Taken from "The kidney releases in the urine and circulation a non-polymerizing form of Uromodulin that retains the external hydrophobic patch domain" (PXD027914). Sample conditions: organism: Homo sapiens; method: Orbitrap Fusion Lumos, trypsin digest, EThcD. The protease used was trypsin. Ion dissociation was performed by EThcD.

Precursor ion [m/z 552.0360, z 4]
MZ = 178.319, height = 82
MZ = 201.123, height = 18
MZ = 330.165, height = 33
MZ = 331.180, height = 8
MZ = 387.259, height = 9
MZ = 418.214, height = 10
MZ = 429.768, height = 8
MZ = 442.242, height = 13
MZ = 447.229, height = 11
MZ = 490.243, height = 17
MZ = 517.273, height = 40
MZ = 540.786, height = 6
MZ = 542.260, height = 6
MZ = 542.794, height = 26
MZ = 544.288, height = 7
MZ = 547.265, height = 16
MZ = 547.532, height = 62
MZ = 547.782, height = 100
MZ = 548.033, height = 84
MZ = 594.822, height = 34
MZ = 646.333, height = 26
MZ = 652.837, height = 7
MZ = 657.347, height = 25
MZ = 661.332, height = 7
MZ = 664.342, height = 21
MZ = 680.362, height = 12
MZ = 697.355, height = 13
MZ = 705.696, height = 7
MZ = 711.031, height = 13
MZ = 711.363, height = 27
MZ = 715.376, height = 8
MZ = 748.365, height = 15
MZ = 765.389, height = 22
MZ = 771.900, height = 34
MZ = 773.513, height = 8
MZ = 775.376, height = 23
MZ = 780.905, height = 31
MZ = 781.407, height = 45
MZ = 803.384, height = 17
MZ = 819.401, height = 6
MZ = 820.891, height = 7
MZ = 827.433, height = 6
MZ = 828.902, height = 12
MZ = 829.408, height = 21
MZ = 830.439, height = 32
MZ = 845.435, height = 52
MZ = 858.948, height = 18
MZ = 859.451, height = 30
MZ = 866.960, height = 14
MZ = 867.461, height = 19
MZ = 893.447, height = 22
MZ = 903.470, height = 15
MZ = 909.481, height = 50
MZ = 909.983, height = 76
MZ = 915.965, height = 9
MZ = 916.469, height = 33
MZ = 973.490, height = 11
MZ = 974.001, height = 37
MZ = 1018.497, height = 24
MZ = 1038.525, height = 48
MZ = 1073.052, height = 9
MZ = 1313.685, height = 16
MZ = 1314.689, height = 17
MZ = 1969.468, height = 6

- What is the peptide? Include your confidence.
  * QMVNGVEKDVPVQTFKEEK 99%

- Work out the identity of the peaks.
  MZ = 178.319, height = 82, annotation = ?
MZ = 201.123, height = 18, annotation = ?
MZ = 330.165, height = 33, annotation = ?
MZ = 331.180, height = 8, annotation = a(3)+
MZ = 387.259, height = 9, annotation = ?
MZ = 418.214, height = 10, annotation = ?
MZ = 429.768, height = 8, annotation = ?
MZ = 442.242, height = 13, annotation = ?
MZ = 447.229, height = 11, annotation = z(7)++
MZ = 490.243, height = 17, annotation = c(4)+
MZ = 517.273, height = 40, annotation = z(4)+
MZ = 540.786, height = 6, annotation = ?
MZ = 542.260, height = 6, annotation = b(10)-NH3++
MZ = 542.794, height = 26, annotation = ?
MZ = 544.288, height = 7, annotation = y(9)-H2O++
MZ = 547.265, height = 16, annotation = c(5)+
MZ = 547.532, height = 62, annotation = p-H2O++++
MZ = 547.782, height = 100, annotation = p-NH3++++
MZ = 548.033, height = 84, annotation = p-NH3++++ M+1
MZ = 594.822, height = 34, annotation = z(10)++
MZ = 646.333, height = 26, annotation = c(6)+
MZ = 652.837, height = 7, annotation = ?
MZ = 657.347, height = 25, annotation = c(12)++
MZ = 661.332, height = 7, annotation = ?
MZ = 664.342, height = 21, annotation = z(5)+
MZ = 680.362, height = 12, annotation = y(5)+
MZ = 697.355, height = 13, annotation = ?
MZ = 705.696, height = 7, annotation = ?
MZ = 711.031, height = 13, annotation = ?
MZ = 711.363, height = 27, annotation = ?
MZ = 715.376, height = 8, annotation = ?
MZ = 748.365, height = 15, annotation = ?
MZ = 765.389, height = 22, annotation = z(6)+
MZ = 771.900, height = 34, annotation = c(14)++
MZ = 773.513, height = 8, annotation = ?
MZ = 775.376, height = 23, annotation = c(7)+
MZ = 780.905, height = 31, annotation = z(13)++
MZ = 781.407, height = 45, annotation = y(6)+
MZ = 803.384, height = 17, annotation = ?
MZ = 819.401, height = 6, annotation = ?
MZ = 820.891, height = 7, annotation = ?
MZ = 827.433, height = 6, annotation = ?
MZ = 828.902, height = 12, annotation = ?
MZ = 829.408, height = 21, annotation = ?
MZ = 830.439, height = 32, annotation = z(14)++
MZ = 845.435, height = 52, annotation = c(15)++
MZ = 858.948, height = 18, annotation = z(15)++
MZ = 859.451, height = 30, annotation = z(15)++ M+1
MZ = 866.960, height = 14, annotation = y(15)++
MZ = 867.461, height = 19, annotation = y(15)++ M+1
MZ = 893.447, height = 22, annotation = z(7)+
MZ = 903.470, height = 15, annotation = c(8)+
MZ = 909.481, height = 50, annotation = ?
MZ = 909.983, height = 76, annotation = ?
MZ = 915.965, height = 9, annotation = z(16)++
MZ = 916.469, height = 33, annotation = ?
MZ = 973.490, height = 11, annotation = ?
MZ = 974.001, height = 37, annotation = c(17)++
MZ = 1018.497, height = 24, annotation = c(9)+
MZ = 1038.525, height = 48, annotation = c(18)++
MZ = 1073.052, height = 9, annotation = ?
MZ = 1313.685, height = 16, annotation = c(12)+
MZ = 1314.689, height = 17, annotation = c(12)+ M+1
MZ = 1969.468, height = 6, annotation = ?